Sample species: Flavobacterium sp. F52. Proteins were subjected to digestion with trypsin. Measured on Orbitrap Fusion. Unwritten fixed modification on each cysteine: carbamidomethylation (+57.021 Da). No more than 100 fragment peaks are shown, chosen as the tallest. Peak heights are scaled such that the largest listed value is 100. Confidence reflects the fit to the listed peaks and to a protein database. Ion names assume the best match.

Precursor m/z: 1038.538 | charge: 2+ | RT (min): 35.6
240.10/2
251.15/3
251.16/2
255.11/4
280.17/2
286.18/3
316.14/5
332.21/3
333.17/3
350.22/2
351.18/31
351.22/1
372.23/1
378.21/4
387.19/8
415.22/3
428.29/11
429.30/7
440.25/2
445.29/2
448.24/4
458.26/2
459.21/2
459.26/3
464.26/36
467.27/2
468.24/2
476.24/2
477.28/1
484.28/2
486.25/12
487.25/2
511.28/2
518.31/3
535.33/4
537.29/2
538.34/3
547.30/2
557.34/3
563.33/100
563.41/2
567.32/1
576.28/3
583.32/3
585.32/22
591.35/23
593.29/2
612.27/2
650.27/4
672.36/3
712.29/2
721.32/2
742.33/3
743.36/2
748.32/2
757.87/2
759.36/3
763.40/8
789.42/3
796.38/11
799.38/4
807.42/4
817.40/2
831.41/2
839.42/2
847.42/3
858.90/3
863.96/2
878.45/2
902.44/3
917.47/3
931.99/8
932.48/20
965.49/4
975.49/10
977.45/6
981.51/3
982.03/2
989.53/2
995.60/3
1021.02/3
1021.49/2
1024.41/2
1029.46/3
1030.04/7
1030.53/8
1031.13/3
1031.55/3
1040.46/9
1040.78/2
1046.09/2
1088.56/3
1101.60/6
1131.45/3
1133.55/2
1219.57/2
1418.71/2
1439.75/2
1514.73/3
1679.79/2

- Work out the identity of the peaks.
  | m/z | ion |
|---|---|
| 591.35 | y5 |
| 763.40 | y7 +GD |
| 975.49 | y9 +PD |
| 1088.56 | y10 +I |
| 931.99 | y17²⁺ |
| 981.51 | y18²⁺ +V |
| 351.18 | b3 +NVH |
| 464.26 | b4 +I |
| 563.33 | b5 +V |
| 789.42 | b7 +PE |
| 917.47 | b8 +Q |
| 1101.60 | b10 +AI |
| 743.36 | b14²⁺ |
| 965.49 | b18²⁺ |
| 333.17 | b3-H2O |
| 486.25 | b9-NH3²⁺ |
| 1030.04 | precursor-NH3²⁺ |
| 251.15 | int(HI) |
| 350.22 | int(VHI) |

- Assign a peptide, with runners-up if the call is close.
  NVHIVPEQAIPDGDFPTVK
Match confidence: very high

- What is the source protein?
  Phosphoglucomutase (pgcA, A0AAC9D0G6, Flavobacterium anhuiense), residues 254 to 272 (shared; other genes: 1).

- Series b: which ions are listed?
  b3, b4, b5, b7, b8, b10, b14 and b18.

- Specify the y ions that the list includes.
  y5, y7, y9, y10, y17 and y18.